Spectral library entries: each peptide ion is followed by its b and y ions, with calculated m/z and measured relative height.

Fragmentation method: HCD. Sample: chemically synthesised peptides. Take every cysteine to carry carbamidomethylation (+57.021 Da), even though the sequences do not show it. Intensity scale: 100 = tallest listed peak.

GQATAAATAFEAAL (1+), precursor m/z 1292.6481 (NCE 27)
186.09 5 b2
257.12 10 b3
358.17 11 b4
403.22 3 y4
429.21 24 b5
500.25 52 b6
550.29 10 y5
571.28 89 b7
621.32 3 y6
672.33 81 b8
722.37 21 y7
743.37 94 b9
793.41 16 y8
864.45 10 y9
890.44 65 b10
1019.48 97 b11
1090.52 100 b12
1107.57 3 y12
1161.55 75 b13

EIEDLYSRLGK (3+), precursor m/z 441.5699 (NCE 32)
147.11 10 y1
204.13 14 y2
243.13 4 b2
280.68 19 y5++
317.22 6 y3
362.21 55 y6++
418.75 35 y7++
473.32 10 y4
476.27 28 y8++
540.79 19 y9++
560.35 90 y5
723.41 100 y6
836.50 18 y7
951.53 7 y8

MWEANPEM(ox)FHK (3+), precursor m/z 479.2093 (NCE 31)
147.11 25 y1
284.17 20 y2
318.13 44 b2
402.69 82 y6++
431.24 17 y3
447.17 18 b3
459.71 17 y7++
495.23 10 y8++
518.21 3 b4
559.75 17 y9++
578.28 31 y4
632.25 10 b5
652.79 12 y10++
707.32 16 y5
804.37 100 y6
918.41 22 y7
989.45 30 y8
1118.49 4 y9